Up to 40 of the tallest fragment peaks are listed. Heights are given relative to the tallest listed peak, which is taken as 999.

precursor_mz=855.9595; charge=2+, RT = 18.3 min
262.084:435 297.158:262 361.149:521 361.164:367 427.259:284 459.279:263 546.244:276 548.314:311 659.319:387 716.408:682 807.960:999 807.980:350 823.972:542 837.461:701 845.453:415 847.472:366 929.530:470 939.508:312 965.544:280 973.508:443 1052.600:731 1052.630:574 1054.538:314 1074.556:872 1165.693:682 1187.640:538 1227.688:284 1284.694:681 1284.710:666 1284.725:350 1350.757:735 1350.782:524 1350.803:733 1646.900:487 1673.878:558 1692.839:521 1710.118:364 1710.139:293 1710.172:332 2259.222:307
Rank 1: M[+15.9949]NVGQILETHLGLAAK, 0.90
PTMs: oxidation on M1; Monoisotopic mass: 1709.9134 Da; Cleavages seen: 5 of 15
Labelled peaks: b2 (262.084); b3 (361.149); b5 (546.244); b6 (659.319); y14-H2O++ (716.408); y9 (939.508); y10 (1052.600); y11 (1165.693); y13 (1350.782)

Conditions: Protein digestion was performed with trypsin. The instrument was Q Exactive HF.